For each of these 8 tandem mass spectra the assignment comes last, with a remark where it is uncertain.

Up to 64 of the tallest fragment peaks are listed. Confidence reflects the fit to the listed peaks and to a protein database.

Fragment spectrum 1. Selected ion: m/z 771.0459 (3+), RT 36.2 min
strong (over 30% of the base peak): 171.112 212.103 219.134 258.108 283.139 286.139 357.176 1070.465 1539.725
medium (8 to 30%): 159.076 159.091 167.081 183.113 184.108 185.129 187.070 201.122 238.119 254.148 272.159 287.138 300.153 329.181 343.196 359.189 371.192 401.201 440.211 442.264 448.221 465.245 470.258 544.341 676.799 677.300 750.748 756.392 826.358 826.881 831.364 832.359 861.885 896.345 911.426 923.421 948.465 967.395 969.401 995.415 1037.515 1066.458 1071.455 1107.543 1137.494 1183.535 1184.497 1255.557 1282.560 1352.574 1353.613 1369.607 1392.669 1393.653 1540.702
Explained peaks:
mz,ion
171.112,b(2)
201.122,y(2)-H2O
219.134,y(2)
258.108,internal ADA
272.159,y(3)-H2O
283.139,internal PNA
286.139,b(3)
300.153,internal DAL
329.181,a(4)
343.196,internal ALSA
357.176,b(4)
359.189,y(4)-H2O
371.192,internal ADAL
401.201,internal DALT
442.264,a(5)
470.258,b(5)
756.392,b(8)
911.426,b(18)^2+
1392.669,b(14)
1539.725,b(15)
ID: VADALTNAVAHVDDM[Oxidation]PNALSALS, probability 0.90
Error: -0.1 ppm; Matched intensity: 45%; Neutral mass: 2310.116 Da

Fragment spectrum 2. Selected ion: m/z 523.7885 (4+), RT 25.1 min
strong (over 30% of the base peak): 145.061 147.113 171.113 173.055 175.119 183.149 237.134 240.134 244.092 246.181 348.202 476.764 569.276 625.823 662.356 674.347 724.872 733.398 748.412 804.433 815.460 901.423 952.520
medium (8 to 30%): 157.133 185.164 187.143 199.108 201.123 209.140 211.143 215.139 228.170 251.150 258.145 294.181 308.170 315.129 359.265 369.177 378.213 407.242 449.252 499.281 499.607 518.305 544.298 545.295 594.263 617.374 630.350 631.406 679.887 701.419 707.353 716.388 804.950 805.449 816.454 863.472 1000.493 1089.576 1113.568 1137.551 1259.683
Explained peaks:
mz,ion
145.061,a(2)
147.113,y(1)
173.055,b(2)
228.170,y(2)-H2O
246.181,y(2)
258.145,a(3)
308.170,internal HVA
348.202,internal PLH
359.265,y(3)
369.177,b(4)-H2O
407.242,internal HVAV
449.252,internal TPLH
476.764,y(8)^2+
499.281,y(13)^3+
518.305,internal PLHVA
545.295,y(9)^2+
617.374,internal PLHVAV
630.350,y(11)^2+
679.887,y(12)^2+
701.419,y(6)
748.412,y(13)^2+
804.950,y(14)^2+
805.449,y(14)^2+ isotope
815.460,y(7)
952.520,y(8)
1089.576,y(9)
1259.683,y(11)
ID: N[Deamidated]GLTPLHVAVHHNNLDIVK, probability 0.95
Error: +1.1 ppm; Matched intensity: 43%; Neutral mass: 2091.125 Da

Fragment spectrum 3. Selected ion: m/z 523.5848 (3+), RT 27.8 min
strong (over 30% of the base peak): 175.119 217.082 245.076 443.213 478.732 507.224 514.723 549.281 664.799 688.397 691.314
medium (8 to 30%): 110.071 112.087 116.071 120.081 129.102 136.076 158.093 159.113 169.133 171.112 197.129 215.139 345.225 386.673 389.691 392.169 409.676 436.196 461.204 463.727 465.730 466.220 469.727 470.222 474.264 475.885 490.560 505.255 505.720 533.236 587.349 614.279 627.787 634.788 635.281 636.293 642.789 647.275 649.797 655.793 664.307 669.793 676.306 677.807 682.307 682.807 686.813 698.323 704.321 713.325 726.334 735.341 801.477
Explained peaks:
mz,ion
112.087,imm(R-NH3)
158.093,y(1)-NH3
169.133,a(2)
175.119,y(1)
197.129,b(2)
436.196,y(3)
490.560,y(13)^3+
549.281,y(4)
636.293,y(11)^2+
677.807,y(12)-H2O^2+
686.813,y(12)^2+
726.334,y(13)-H2O^2+
735.341,y(13)^2+
ID: VPTANVSVVDLTC[Carbamidomethyl]R, carrying a calcium ion in place of two protons (+37.947 Da) at an undetermined site, probability 0.40
Neutral mass: 1567.733 Da

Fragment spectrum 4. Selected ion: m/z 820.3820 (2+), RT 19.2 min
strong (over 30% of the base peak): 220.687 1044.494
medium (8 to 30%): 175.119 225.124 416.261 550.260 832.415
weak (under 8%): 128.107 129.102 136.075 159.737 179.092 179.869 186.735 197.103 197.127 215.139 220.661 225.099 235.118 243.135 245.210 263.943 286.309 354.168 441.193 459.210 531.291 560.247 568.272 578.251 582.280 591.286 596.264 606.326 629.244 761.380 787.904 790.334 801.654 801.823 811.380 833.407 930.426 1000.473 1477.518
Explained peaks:
mz,ion
128.107,a(1)
175.119,y(1)
197.103,internal SH-CO
215.139,a(2)
225.099,internal SH
225.124,b(2)-H2O
235.118,internal HP
243.135,b(2)
354.168,b(3)-H2O
416.261,y(3)
441.193,b(4)-H2O
459.210,b(4)
531.291,y(4)
568.272,a(5)
578.251,b(5)-H2O
582.280,y(10)-H2O^2+
591.286,y(10)^2+
596.264,b(5)
629.244,internal PDATED
761.380,y(6)
790.334,b(7)-H2O
811.380,parent-H2O^2+
832.415,y(7)
930.426,y(8)-NH3
1044.494,y(9)
ID: [Acetyl]-LSESHPDATEDLQR, probability 0.85
Error: +0.6 ppm; Matched intensity: 68%; Neutral mass: 1638.749 Da

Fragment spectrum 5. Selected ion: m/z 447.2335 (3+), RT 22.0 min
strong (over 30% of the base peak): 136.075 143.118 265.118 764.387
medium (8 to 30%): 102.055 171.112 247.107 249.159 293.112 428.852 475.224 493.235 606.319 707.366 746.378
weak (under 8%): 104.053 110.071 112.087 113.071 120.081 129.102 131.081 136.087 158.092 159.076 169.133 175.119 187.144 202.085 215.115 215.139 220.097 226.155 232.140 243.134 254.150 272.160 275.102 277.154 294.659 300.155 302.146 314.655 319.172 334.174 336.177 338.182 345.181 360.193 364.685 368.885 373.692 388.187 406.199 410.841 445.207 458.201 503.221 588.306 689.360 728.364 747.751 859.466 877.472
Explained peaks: no assignments
ID: unassigned
Neutral mass: 1338.679 Da

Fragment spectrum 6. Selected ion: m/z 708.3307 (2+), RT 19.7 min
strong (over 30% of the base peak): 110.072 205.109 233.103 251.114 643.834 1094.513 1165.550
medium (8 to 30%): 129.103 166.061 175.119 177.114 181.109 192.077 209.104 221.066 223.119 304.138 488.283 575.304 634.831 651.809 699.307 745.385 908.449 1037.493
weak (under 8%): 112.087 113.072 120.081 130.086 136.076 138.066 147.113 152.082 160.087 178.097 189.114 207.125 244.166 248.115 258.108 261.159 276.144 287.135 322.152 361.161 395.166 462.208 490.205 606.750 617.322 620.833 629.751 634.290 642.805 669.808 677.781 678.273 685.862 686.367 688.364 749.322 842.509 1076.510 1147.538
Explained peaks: no assignments
ID: unassigned
Neutral mass: 1414.647 Da

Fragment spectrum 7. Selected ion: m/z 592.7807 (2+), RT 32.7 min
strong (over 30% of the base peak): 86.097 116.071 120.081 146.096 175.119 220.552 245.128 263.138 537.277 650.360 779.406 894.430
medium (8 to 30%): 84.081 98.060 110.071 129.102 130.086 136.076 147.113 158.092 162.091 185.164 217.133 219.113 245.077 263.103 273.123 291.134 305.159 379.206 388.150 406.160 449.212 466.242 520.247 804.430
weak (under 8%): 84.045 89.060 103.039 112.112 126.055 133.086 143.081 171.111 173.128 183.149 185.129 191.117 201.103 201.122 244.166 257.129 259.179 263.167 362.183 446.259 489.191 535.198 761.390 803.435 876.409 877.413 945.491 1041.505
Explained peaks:
mz,ion
84.045,imm(E-H2O)
86.097,imm(L/I)
116.071,a(1)
120.081,imm(F)
158.092,y(1)-NH3
175.119,y(1)
185.129,internal IA
245.077,internal DE
263.103,internal FD
263.138,a(2)
273.123,b(2)-H2O
291.134,b(2)
305.159,y(2)-NH3
362.183,y(3)-NH3
379.206,y(3)
388.150,b(3)-H2O
406.160,b(3)
449.212,y(4)-NH3
466.242,y(4)
520.247,y(5)-NH3
535.198,b(4)
537.277,y(5)
650.360,y(6)
761.390,y(7)-H2O
779.406,y(7)
894.430,y(8)
1041.505,y(9)
ID: [Acetyl]-TFDEIASGFR, probability 0.85
Error: -3.5 ppm; Matched intensity: 65%; Neutral mass: 1183.547 Da

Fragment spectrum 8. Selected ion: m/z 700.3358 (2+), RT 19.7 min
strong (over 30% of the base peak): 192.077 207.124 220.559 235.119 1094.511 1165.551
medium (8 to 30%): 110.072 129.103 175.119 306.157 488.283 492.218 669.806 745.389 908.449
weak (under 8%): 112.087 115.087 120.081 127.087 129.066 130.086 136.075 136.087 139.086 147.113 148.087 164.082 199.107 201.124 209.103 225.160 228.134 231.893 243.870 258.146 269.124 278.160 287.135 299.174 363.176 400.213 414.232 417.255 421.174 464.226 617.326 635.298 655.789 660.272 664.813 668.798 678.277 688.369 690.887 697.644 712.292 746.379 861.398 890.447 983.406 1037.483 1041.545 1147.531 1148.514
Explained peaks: no assignments
ID: unidentified
Neutral mass: 1398.657 Da

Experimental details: Digest: trypsin. These are HCD spectra acquired on Q Exactive HF.